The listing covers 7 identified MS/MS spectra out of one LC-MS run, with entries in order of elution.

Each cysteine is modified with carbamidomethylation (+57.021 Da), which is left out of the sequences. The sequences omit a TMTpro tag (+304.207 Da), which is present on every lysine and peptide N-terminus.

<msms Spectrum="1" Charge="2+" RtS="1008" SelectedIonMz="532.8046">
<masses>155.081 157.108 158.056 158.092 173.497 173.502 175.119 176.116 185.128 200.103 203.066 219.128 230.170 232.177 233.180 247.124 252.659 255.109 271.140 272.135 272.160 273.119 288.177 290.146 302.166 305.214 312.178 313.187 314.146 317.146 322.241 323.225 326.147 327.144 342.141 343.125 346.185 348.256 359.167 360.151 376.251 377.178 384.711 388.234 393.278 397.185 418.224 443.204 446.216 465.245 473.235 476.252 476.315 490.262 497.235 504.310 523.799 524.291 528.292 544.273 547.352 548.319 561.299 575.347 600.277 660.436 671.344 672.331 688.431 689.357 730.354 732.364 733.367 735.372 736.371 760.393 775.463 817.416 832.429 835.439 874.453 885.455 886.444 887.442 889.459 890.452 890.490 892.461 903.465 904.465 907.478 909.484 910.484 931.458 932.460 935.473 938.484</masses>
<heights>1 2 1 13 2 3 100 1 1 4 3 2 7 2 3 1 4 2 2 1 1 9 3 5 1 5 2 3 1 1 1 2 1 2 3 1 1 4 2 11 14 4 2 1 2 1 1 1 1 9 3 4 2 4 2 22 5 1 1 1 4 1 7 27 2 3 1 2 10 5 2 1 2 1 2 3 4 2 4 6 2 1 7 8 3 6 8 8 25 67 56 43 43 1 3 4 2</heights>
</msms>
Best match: AQALSDR (99%)
Mass error: -0.0 ppm; Share of listed intensity explained: 41%; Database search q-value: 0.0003
Peaks accounted for: 157.11 y1-H2O | 158.09 y1-NH3 | 175.12 y1 | 272.14 y2-H2O | 272.16 int ALS | 273.12 y2-NH3 | 290.15 y2 | 305.21 tag ion | 313.19 int QAL | 348.26 a1 | 359.17 y3-H2O | 360.15 y3-NH3 | 376.25 b1 | 377.18 y3 | 473.24 y4-NH3 | 476.32 a2 | 490.26 y4 | 504.31 b2 | 523.80 prec-H2O^2+ | 524.29 prec-NH3^2+ | 544.27 y5-NH3 | 547.35 a3 | 561.30 y5 | 575.35 b3 | 660.44 a4 | 671.34 y6-H2O | 672.33 y6-NH3 | 688.43 b4 | 689.36 y6 | 775.46 b5 | 890.49 b6

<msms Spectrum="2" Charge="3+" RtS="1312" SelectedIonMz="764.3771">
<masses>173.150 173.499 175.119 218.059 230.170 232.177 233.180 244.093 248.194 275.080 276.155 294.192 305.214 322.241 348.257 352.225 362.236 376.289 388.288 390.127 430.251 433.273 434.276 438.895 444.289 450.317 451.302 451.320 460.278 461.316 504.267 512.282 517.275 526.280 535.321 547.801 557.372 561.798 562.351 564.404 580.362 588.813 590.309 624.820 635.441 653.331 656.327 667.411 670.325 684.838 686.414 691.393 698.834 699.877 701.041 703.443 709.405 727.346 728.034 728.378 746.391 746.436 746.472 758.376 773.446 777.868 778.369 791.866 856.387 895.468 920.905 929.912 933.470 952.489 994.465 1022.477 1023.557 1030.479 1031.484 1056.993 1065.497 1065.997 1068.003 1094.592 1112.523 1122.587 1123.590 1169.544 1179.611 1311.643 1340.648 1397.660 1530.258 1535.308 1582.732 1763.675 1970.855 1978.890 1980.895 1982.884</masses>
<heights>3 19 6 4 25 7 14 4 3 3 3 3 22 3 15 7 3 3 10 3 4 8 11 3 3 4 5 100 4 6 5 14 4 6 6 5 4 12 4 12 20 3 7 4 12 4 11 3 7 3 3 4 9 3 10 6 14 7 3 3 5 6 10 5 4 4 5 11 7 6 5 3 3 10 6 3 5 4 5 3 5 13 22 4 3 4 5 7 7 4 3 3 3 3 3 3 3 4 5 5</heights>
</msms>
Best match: RLESCTAGCGGEEEK (99%)
Mass error: -3.7 ppm; Share of listed intensity explained: 46%; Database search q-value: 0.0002; Species: Rattus norvegicus
Peaks accounted for: 218.06 int GC | 244.09 int GGE | 275.08 int GCG | 305.21 tag ion | 352.23 b3^2+ | 451.32 y1 | 461.32 b1 | 517.28 b6-H2O^2+ | 526.28 b6^2+ | 557.37 b2-NH3 | 561.80 b7^2+ | 562.35 y2-H2O | 580.36 y2 | 590.31 b8^2+ | 670.33 b9^2+ | 686.41 b3-NH3 | 691.39 y3-H2O | 698.83 b10^2+ | 703.44 b3 | 709.41 y3 | 727.35 b11^2+ | 758.38 prec-H2O^3+ | 773.45 b4-NH3 | 791.87 b12^2+ | 856.39 b13^2+ | 895.47 y5 | 920.91 b14^2+ | 933.47 b5-NH3 | 952.49 y6 | 1094.59 a7 | 1112.52 y7 | 1122.59 b7 | 1123.59 b7 isotope | 1169.54 y8 | 1179.61 b8 | 1582.73 b12

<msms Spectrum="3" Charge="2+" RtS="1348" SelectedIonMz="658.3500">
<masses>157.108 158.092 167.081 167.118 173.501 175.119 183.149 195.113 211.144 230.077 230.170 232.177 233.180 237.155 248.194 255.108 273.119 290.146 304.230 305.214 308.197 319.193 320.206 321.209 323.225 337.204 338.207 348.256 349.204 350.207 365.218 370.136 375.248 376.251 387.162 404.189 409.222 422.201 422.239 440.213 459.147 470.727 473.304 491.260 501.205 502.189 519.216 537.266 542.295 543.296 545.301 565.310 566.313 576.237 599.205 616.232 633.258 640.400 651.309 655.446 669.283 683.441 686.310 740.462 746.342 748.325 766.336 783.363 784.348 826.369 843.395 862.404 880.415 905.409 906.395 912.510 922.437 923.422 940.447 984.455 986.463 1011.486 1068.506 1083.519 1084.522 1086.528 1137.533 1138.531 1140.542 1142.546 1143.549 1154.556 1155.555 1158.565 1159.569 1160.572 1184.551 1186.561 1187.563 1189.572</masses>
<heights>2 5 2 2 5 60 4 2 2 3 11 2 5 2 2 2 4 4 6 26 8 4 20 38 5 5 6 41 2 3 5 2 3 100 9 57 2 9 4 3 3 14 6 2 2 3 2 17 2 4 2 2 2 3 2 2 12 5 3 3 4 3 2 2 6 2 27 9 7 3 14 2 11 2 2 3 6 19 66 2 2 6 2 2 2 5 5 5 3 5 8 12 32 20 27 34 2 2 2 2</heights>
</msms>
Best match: APPLGGDNDR (99%)
Mass error: +0.1 ppm; Share of listed intensity explained: 57%; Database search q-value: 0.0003; Species: Rattus norvegicus
Peaks accounted for: 157.11 y1-H2O | 158.09 y1-NH3 | 167.12 int PP-CO | 175.12 y1 | 183.15 int PL-CO | 195.11 int PP | 211.14 int PL | 230.08 int DN | 273.12 y2-NH3 | 290.15 y2 | 305.21 tag ion | 308.20 int PPL | 348.26 a1 | 365.22 int PPLG | 376.25 b1 | 387.16 y3-NH3 | 404.19 y3 | 422.20 y8^2+ | 422.24 int PPLGG | 440.21 int PLGGD | 470.73 y9^2+ | 473.30 b2 | 501.21 y4-H2O | 502.19 y4-NH3 | 519.22 y4 | 537.27 int PPLGGD | 576.24 y5 | 616.23 y6-NH3 | 633.26 y6 | 655.45 a4 | 683.44 b4 | 740.46 b5 | 746.34 y7 | 826.37 y8-NH3 | 843.40 y8 | 912.51 b7 | 922.44 y9-H2O | 923.42 y9-NH3 | 940.45 y9

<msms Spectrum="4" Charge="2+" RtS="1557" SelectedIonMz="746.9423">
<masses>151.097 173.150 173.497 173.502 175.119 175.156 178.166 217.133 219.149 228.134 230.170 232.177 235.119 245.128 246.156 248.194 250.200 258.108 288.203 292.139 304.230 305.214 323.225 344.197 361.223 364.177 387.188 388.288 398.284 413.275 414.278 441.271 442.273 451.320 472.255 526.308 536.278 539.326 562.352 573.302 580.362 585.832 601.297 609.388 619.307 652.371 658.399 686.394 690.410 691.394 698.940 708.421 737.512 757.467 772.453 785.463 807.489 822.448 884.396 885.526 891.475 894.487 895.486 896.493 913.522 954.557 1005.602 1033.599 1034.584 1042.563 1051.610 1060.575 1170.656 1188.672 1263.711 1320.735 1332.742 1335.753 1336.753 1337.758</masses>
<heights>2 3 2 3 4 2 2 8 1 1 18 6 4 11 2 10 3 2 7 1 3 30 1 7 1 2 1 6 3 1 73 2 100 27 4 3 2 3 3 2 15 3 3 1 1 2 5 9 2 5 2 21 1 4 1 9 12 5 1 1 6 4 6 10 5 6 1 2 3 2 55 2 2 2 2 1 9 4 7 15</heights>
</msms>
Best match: HPFVQEK (99%)
Mass error: +0.4 ppm; Share of listed intensity explained: 72%; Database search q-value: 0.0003; Species: Rattus norvegicus
Peaks accounted for: 217.13 int PF-CO | 228.13 int VQ | 245.13 int PF | 258.11 int QE | 305.21 tag ion | 344.20 int PFV | 414.28 a1 | 442.27 b1 | 451.32 y1 | 472.26 int PFVQ | 526.31 y6^2+ | 539.33 b2 | 562.35 y2-H2O | 580.36 y2 | 601.30 int PFVQE | 658.40 a3 | 686.39 b3 | 690.41 y3-H2O | 691.39 y3-NH3 | 708.42 y3 | 757.47 a4 | 785.46 b4 | 807.49 y4 | 885.53 a5 | 896.49 b5-NH3 | 913.52 b5 | 954.56 y5 | 1033.60 y6-H2O | 1034.58 y6-NH3 | 1042.56 b6 | 1051.61 y6

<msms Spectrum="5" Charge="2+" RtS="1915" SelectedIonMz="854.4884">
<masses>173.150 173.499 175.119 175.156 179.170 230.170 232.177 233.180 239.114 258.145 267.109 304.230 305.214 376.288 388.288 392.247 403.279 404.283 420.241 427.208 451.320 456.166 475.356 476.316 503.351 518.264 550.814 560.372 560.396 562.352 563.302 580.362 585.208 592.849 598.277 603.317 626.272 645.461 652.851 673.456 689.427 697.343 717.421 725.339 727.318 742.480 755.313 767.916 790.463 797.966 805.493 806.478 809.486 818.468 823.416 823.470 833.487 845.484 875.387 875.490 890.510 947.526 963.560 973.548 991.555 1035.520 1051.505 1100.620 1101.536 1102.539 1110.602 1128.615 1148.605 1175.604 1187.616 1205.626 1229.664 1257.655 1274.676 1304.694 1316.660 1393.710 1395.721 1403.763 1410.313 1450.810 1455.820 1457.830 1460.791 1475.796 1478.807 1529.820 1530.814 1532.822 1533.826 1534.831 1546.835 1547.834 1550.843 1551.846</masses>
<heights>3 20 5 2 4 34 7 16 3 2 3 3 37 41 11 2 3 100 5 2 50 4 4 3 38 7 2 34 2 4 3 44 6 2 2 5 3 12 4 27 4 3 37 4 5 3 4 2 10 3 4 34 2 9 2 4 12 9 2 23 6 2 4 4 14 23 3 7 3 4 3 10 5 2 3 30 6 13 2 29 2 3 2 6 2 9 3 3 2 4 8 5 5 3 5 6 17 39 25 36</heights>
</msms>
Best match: VVGICGTHEK (99%)
Mass error: -0.7 ppm; Share of listed intensity explained: 61%; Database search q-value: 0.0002
Peaks accounted for: 239.11 int TH | 267.11 int HE | 305.21 tag ion | 376.29 a1 | 404.28 b1 | 451.32 y1 | 456.17 int CGTH | 475.36 a2 | 503.35 b2 | 518.26 y6^2+ | 560.37 b3 | 562.35 y2-H2O | 580.36 y2 | 603.32 y8^2+ | 645.46 a4 | 652.85 y9^2+ | 673.46 b4 | 717.42 y3 | 805.49 a5 | 818.47 y4 | 833.49 b5 | 845.48 prec-H2O^2+ | 875.49 y5 | 890.51 b6 | 963.56 a7 | 973.55 b7-H2O | 991.56 b7 | 1035.52 y6 | 1100.62 a8 | 1110.60 b8-H2O | 1128.62 b8 | 1148.61 y7 | 1187.62 y8-H2O | 1205.63 y8 | 1229.66 a9 | 1257.66 b9 | 1304.69 y9

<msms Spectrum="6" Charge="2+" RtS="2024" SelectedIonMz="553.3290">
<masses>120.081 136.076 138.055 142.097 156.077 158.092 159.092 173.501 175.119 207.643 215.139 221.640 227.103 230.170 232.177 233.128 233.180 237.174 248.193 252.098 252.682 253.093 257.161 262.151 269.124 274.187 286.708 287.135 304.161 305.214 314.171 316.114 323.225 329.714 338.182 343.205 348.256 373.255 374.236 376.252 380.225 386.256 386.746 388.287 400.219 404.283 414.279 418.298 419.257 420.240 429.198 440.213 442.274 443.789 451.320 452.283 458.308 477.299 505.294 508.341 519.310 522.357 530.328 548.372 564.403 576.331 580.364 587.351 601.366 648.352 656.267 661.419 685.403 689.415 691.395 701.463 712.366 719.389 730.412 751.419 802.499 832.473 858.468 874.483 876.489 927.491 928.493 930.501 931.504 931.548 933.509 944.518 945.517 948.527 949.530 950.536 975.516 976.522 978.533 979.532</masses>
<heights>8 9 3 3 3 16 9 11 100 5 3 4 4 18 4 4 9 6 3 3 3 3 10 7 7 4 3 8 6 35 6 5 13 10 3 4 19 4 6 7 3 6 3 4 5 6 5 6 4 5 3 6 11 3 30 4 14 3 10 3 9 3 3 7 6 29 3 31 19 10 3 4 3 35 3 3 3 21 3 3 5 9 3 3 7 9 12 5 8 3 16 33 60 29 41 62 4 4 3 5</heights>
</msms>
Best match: VDEALVR (98%)
Mass error: -2.6 ppm; Share of listed intensity explained: 27%; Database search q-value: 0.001
Peaks accounted for: 158.09 y1-NH3 | 175.12 y1 | 257.16 y2-NH3 | 274.19 y2 | 305.21 tag ion | 314.17 int EAL | 316.11 int DEA | 404.28 b1 | 429.20 int DEAL | 458.31 y4 | 519.31 b2 | 587.35 y5 | 648.35 b3 | 691.40 a4 | 719.39 b4 | 832.47 b5 | 931.55 b6

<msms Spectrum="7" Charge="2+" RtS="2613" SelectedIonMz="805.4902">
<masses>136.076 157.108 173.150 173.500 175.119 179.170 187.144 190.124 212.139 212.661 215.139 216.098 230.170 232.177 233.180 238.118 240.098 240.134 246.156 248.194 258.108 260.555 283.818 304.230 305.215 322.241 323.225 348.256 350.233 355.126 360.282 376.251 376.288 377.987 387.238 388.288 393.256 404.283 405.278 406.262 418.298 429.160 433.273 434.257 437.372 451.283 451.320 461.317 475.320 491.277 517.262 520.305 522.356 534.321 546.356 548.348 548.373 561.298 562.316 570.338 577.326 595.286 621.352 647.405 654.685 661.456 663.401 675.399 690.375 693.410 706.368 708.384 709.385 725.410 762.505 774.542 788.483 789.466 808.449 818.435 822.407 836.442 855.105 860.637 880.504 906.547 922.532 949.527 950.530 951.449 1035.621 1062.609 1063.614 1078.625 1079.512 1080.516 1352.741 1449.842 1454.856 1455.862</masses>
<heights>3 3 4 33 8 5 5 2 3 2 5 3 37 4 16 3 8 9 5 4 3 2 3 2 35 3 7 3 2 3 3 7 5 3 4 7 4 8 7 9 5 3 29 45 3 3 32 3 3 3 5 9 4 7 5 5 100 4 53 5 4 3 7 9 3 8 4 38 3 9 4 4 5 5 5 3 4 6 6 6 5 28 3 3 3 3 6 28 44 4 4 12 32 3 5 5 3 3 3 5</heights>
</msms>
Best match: QSTSQLIPK (99%)
Mass error: -2.3 ppm; Share of listed intensity explained: 33%; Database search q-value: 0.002; Species: Rattus norvegicus
Peaks accounted for: 305.22 tag ion | 405.28 a1 | 433.27 b1 | 451.32 y1 | 520.31 b2 | 548.37 y2 | 621.35 b3 | 661.46 y3 | 690.38 b4-H2O | 708.38 b4 | 774.54 y4 | 808.45 a5 | 818.44 b5-H2O | 836.44 b5 | 949.53 b6 | 1062.61 b7

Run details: The material is from Rattus norvegicus. Experimental condition: material: whole brain. For digestion, trypsin was used. Instrument: Orbitrap Fusion; fragmentation: HCD.